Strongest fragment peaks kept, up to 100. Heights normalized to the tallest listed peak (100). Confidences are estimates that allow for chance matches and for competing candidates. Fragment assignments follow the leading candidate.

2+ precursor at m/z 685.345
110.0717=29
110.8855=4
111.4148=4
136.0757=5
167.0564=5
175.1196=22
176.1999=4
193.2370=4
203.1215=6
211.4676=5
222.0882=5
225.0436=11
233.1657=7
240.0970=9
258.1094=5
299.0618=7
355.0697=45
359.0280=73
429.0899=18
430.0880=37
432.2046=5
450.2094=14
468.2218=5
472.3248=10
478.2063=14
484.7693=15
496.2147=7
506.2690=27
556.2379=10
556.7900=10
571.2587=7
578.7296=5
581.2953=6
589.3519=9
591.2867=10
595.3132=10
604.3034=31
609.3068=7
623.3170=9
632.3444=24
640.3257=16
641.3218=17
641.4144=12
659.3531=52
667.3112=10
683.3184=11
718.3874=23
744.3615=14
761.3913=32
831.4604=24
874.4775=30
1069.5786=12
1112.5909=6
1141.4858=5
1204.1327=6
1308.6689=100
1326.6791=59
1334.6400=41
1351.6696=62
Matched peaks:
175.1196	y1
632.3444	y5
761.3913	y6
874.4775	y7
506.2690	y8 2+
1112.5909	y9
556.7900	y9 2+
258.1094	b2
496.2147	b4
609.3068	b5
744.3615	y6-NH3
240.0970	b2-H2O
478.2063	b4-H2O
591.2867	b5-H2O
468.2218	a4
110.0717	Imm-H
Ranked matches: {"EQTHLESAK(+43.01)QR": "85%"}
Modified residues: carbamylation on K9; Chemical formula: C55H92N20O21; Calculated mass: 1368.6746 Da; Bond coverage: 6 of 10; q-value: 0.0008; Measured neutral mass: 1368.675 Da

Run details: The sample was sourced from Enterobacter cloacae. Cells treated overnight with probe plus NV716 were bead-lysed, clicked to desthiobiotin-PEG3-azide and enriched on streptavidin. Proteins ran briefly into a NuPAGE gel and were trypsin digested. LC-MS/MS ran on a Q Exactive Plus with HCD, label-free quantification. Conditions of this sample: strain: ATCC 23355; material: cell lysate; extract: streptavidin enrichment of click-labelled proteins. The sample was digested using trypsin. The instrument in this experiment was Q Exactive Plus. The software merged each recognised isotope cluster into one peak at charge 1.